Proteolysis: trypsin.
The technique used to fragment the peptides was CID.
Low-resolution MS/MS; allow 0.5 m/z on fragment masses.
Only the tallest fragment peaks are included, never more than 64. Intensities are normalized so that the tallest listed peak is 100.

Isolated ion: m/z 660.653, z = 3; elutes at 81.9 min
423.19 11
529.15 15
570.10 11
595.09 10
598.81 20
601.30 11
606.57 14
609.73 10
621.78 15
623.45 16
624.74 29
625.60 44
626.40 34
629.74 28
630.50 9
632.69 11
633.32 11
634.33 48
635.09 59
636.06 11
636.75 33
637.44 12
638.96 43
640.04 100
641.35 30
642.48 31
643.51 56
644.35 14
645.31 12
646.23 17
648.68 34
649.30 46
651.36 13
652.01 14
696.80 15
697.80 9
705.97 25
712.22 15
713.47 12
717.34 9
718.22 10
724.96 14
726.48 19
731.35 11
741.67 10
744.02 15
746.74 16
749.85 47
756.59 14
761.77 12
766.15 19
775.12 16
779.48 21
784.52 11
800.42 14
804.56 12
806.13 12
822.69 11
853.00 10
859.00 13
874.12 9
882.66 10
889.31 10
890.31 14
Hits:
  [Carbamidomethyl]-DRTVPFC[Carbamidomethyl]STFAAFFTR (prob. 55%)
Peaks accounted for:
423.19	y(3)
641.35	y(5)
726.48	y(12)²⁺
529.15	b(4)
635.09	b(10)²⁺
705.97	b(12)²⁺
779.48	b(13)²⁺
853.00	b(14)²⁺